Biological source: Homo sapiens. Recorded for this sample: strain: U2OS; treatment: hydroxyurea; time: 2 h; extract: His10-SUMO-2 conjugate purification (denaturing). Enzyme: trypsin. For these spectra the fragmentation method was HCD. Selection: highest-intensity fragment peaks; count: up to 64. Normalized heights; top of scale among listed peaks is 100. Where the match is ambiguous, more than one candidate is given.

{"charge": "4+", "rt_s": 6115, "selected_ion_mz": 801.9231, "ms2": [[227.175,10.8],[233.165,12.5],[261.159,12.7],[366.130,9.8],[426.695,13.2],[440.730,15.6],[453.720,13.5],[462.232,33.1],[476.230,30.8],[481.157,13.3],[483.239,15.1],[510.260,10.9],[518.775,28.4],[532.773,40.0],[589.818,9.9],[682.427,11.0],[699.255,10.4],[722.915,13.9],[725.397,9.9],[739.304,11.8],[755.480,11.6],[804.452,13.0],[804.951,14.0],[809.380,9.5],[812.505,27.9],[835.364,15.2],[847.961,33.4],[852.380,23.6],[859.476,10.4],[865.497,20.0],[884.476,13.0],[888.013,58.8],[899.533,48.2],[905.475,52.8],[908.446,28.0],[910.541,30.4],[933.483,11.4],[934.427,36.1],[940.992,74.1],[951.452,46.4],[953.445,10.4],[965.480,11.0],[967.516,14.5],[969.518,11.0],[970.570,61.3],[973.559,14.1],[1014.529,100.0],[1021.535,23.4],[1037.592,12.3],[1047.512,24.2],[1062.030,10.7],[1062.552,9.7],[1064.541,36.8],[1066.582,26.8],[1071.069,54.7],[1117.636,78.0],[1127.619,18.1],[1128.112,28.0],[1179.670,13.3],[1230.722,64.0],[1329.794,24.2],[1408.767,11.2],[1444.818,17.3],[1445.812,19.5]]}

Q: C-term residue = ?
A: Lysine, i.e. K.

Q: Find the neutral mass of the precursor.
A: 3203.663 Da, which is the difference m/z − 1.00728 multiplied by 4.

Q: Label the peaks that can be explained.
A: {"y6": 755.480, "y7 +G": 812.505, "y8 +S": 899.533, "y9 +A": 970.570, "y10 +F": 1117.636, "y11 +L": 1230.722, "y12 +V": 1329.794, "y13 +D": 1444.818, "y13²⁺": 722.915, "y14²⁺ +Y": 804.452, "y15²⁺ +S": 847.961, "y16²⁺ +D": 905.475, "y17²⁺ +A": 940.992, "y18²⁺ +F": 1014.529, "y19²⁺ +L": 1071.069, "y20²⁺ +I": 1127.619, "b6": 739.304, "b7 +L": 852.380, "b7²⁺": 426.695, "b8 +V": 951.452, "b8²⁺": 476.230, "b9 +I": 1064.541, "b9²⁺": 532.773, "y19-NH3²⁺": 1062.552, "b7-NH3": 835.364, "b8-NH3": 934.427, "b9-NH3": 1047.512, "int. IL": 227.175, "int. LF-CO": 233.165, "int. LF": 261.159, "int. DSY": 366.130, "int. DSYD": 481.157, "y14²⁺ 13C": 804.951, "y20²⁺ 13C": 1128.112, "y13 13C": 1445.812}

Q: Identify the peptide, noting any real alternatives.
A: (+43.01)-HADKEDLVILFADSYDVLFASGPRELLK
Probability: 98%

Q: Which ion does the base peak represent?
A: Assignment for m/z 1014.529: y18²⁺, i.e. the last 18 residues (FADSYDVLFASGPRELLK), charge 2+.

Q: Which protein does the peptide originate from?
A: Procollagen-lysine,2-oxoglutarate 5-dioxygenase 1 (PLOD1, Q02809), residues 88 to 115.

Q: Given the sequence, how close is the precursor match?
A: Taking 801.9198 as the calculated m/z, the error equals +4.1 ppm.

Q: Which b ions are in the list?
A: b6, b7, b8 and b9.